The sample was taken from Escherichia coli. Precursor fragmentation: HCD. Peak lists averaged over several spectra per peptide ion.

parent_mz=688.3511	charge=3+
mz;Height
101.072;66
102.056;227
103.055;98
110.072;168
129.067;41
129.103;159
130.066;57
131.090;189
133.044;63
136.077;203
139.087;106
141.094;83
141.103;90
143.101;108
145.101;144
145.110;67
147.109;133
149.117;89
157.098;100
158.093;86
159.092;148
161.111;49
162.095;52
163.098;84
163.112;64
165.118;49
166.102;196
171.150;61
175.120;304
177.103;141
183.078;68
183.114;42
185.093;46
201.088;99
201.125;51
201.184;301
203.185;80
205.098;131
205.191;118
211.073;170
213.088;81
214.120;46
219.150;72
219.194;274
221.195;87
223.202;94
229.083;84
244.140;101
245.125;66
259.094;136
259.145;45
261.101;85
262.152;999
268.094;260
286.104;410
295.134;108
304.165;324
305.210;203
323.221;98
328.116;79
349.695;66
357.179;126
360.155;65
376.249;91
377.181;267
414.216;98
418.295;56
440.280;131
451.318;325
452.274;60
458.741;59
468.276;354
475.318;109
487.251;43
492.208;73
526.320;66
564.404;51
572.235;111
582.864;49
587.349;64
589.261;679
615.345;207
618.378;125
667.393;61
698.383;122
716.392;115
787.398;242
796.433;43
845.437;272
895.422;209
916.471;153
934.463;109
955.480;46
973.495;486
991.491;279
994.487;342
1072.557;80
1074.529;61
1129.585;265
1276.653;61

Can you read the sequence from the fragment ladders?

Charge 3+ and m/z 688.3511 put the neutral mass of the precursor at 2062.031 Da.

The y ladder begins at 19.018 (water plus a proton) and is read from the C-terminus:
y1 175.120: +156.102 = R
y2 262.152: +87.032 = S
y3 377.181: +115.029 = D
y4 492.208: +115.027 = D
y5 589.261: +97.053 = P
y7 787.398: +198.137 = possibly V + V
y8 934.463: +147.065 = F
y9 991.491: +57.028 = G
Step from the final y ion to the whole peptide (MH+): 1071.55 = an open gap

Stepping through the b ions from the N-terminus, beginning from a proton (1.007):
b1 468.276: +467.269 = Y with the terminal +304.21
b2 615.345: +147.069 = F
b3 716.392: +101.047 = T
b4 845.437: +129.045 = E
b5 916.471: +71.034 = A
b6 973.495: +57.024 = G
b7 1072.557: +99.062 = V
b8 1129.585: +57.028 = G
b9 1276.653: +147.068 = F

Partial sequence: [iTRAQ8plex]-YFTEAGVGF{198.137}PDDSR.

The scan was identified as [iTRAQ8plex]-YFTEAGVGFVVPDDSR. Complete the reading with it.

VV accounts for the 198.137 gap (calc. 198.137).
The peptide's calculated mass is 2062.031 Da.

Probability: 0.99
Peak assignments: 262.152: y2; 589.261: y5; 973.495: b6; 468.276: b1; 304.165: internal VGF; 175.120: y1; 991.491: y9; 845.437: b4; 377.181: y3; 1129.585: b8; 787.398: y7; 102.056: Imm-E; 615.345: b2; 305.210: whole tag; 136.077: Imm-Y; 129.103: internal GV-CO; 916.471: b5; 177.103: internal GF-CO; 440.280: a1; 205.098: internal GF; 357.179: internal EAGV; 698.383: b3-H2O; 716.392: b3; 572.235: y5-NH3; 934.463: y8; 295.134: y5++; 244.140: y2-H2O; 157.098: internal GV; 201.088: internal EA; 158.093: y1-NH3; 213.088: internal PD; 1072.557: b7; 328.116: internal PDD; 492.208: y4; 183.078: internal EA-H2O; 245.125: y2-NH3; 101.072: internal AG-CO; 360.155: y3-NH3; 587.349: a2; 1276.653: b9; 185.093: internal PD-CO; 955.480: b6-H2O; 214.120: internal GVG; 129.067: internal AG